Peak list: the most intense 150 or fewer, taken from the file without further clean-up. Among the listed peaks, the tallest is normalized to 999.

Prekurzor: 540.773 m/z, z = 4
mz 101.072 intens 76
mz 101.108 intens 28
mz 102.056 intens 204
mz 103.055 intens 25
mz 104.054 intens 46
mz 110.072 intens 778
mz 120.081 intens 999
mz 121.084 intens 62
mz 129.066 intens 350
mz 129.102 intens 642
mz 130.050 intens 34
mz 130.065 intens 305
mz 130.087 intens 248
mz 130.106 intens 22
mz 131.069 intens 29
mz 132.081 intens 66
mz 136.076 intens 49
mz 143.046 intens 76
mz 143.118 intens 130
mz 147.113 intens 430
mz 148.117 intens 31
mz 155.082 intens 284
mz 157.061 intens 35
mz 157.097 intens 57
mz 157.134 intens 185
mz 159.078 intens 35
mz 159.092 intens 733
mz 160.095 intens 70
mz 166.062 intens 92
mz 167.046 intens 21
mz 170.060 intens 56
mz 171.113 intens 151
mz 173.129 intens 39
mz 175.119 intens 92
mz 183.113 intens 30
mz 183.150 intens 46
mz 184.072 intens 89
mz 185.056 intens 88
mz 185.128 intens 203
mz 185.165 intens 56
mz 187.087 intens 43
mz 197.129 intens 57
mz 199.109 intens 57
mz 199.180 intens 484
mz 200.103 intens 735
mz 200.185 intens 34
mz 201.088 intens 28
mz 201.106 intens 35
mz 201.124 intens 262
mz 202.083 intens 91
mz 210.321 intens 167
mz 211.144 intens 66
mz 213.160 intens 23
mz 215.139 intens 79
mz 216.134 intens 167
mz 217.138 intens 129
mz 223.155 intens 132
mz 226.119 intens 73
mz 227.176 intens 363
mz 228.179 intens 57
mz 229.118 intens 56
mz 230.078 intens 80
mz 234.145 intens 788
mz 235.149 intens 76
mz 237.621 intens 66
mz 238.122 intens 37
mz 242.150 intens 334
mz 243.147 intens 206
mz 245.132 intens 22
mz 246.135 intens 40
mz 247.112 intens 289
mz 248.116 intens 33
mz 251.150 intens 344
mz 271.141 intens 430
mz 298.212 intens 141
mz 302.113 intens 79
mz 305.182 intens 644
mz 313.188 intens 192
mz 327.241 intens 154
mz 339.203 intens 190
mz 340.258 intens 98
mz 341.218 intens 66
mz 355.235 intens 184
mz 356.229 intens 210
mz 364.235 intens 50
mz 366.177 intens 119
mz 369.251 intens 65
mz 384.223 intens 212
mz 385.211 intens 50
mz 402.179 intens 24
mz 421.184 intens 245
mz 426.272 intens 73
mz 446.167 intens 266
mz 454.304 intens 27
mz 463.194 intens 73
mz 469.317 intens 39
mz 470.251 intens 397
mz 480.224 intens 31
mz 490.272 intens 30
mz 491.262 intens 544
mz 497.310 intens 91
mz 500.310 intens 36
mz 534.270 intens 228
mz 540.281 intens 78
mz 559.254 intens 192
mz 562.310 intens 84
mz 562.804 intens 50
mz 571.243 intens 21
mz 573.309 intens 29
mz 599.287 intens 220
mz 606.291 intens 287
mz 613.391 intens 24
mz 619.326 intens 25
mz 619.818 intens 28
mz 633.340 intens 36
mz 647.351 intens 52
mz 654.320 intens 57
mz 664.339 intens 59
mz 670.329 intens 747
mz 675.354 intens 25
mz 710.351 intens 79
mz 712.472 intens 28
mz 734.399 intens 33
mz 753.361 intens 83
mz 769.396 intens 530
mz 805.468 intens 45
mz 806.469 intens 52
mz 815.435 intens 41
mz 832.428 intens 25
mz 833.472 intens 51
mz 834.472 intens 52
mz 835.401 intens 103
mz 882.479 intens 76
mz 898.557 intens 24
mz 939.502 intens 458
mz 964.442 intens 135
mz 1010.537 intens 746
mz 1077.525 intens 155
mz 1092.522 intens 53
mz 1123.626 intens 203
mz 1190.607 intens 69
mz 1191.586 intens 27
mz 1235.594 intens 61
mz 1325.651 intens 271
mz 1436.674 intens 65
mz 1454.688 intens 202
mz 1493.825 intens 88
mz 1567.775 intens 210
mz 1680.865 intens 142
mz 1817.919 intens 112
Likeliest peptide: NDLHLLESDRTLFDWASK
How sure: high, 99%
Modified residues: none | Formula: C96H146N26O31 | Share of listed intensity explained: 36% | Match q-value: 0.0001 | Protein's organism: Bacillus subtilis | Precursor neutral mass: 2159.063 Da | Stretches of unproven order: N1-D2, D9-L12
Peaks accounted for: Imm-F 120.081, y2 234.145, Imm-H 110.072, Imm-W 159.092, y3 305.182, y1-H2O 129.102, y4 491.262, y1 147.113, y5 606.291, y11 1325.651, y1-NH3 130.087, y13 1567.775, Imm-E 102.056, y12 1454.688, y2-H2O 216.134, y14 1680.865, internal DLH 366.177, y15 1817.919, a2 202.083, y6 753.361, b2 230.078, y2 isotope 235.149, b4-NH3 463.194, Imm-W isotope 160.095, y4-NH3++ 237.621, y12-H2O 1436.674, Imm-F isotope 121.084, y11-H2O++ 654.320, internal LHL 364.235, y4++ 246.135, y4-NH3++ isotope 238.122, y1 isotope 148.117, b4 480.224, Imm-K 101.108, y10++ 619.818, y14-NH3++ 832.428

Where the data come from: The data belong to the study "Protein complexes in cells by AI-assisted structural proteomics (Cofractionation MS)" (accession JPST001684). Material from Bacillus subtilis subsp. subtilis str. 168 was analysed. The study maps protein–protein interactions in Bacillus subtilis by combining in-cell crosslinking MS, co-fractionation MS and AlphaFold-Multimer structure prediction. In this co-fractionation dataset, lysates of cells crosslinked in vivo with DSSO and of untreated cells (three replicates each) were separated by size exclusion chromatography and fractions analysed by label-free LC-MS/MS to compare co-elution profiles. Peptides were produced with trypsin as the protease. The instrument used was Q Exactive.